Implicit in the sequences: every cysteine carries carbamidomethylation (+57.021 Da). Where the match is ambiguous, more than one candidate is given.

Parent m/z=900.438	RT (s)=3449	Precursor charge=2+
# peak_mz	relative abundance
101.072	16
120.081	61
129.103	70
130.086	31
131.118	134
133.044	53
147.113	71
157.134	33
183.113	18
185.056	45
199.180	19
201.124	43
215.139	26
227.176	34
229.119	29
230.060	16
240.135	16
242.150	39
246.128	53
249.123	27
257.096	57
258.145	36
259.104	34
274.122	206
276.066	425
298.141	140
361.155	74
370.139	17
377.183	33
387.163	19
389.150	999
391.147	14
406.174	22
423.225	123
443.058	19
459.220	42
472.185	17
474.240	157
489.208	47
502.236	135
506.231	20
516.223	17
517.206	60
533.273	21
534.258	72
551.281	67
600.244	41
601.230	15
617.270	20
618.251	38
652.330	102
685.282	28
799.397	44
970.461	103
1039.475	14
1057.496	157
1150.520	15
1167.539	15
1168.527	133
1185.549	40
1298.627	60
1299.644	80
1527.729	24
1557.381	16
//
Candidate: ICDIIQSGNFTQFEK (confident)
Modified residues: only the fixed ones | Molecular formula: C79H122N20O26S | Share of listed intensity explained: 78% | Bond coverage: 11 of 14 | Residues whose order the peaks leave open: I1-C2, G8-N9, F13-E14
Fragment annotation: 101.072: imm Q, 120.081: imm F, 129.103: y1-H2O, 130.086: y1-NH3, 133.044: imm C(cam), 147.113: y1, 199.180: int II-CO, 201.124: int DI-CO, 227.176: int II, 229.119: int DI, 242.150: int IQ, 246.128: a2, 249.123: int FT, 258.145: y2-H2O, 259.104: int SGN, 274.122: b2, 276.066: int CD, 361.155: a3, 377.183: int FTQ, 387.163: int QSGN, 389.150: b3, 406.174: int SGNF, 423.225: y3, 474.240: a4, 502.236: b4, 533.273: y4-H2O, 534.258: y4-NH3, 551.281: y4, 652.330: y5, 799.397: y6, 970.461: y8, 1039.475: y9-H2O, 1057.496: y9, 1167.539: y10-H2O, 1168.527: y10-NH3, 1185.549: y10, 1298.627: y11

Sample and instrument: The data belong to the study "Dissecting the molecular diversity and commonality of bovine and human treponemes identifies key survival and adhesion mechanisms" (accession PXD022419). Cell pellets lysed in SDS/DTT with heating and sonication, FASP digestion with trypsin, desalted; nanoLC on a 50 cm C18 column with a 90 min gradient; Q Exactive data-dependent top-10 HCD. Sample details: material: cell pellet. Digestion: trypsin. Which instrument? Q Exactive.